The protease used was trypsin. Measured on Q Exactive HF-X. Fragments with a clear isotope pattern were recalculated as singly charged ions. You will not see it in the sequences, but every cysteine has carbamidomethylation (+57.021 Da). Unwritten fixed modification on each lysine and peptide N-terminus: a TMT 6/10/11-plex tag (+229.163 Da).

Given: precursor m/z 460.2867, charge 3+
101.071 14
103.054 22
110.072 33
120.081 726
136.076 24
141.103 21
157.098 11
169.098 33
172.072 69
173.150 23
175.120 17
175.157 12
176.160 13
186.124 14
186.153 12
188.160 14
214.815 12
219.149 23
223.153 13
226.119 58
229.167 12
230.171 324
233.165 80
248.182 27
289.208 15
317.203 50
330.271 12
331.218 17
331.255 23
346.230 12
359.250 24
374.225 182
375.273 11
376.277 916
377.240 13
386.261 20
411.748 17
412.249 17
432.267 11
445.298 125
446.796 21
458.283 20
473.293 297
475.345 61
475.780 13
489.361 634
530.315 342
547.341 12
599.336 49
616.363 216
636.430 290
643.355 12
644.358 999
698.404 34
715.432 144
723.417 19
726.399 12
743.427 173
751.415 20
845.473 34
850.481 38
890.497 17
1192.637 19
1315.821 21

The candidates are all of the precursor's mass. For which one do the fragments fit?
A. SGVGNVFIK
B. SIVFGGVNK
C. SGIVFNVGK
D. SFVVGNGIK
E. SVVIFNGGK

The peptide is SGVGNVFIK (A). Matched fragment ions of the b and y series: 10 for A, 2 for B, 3 for C, 4 for D and 2 for E.

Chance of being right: 99%
Annotated peaks:
b5	644.358
y1	376.277
imm F	120.081
y2	489.361
b4	530.315
cleaved tag	230.171
b3	473.293
y3	636.430
a5	616.363
b2	374.225
b6	743.427
a6	715.432
a3	445.298
internal-GN	172.072
b1	317.203
y1-NH3	359.250
b7	890.497
a1	289.208
a2	346.230
b6-NH3	726.399
internal-GV	157.098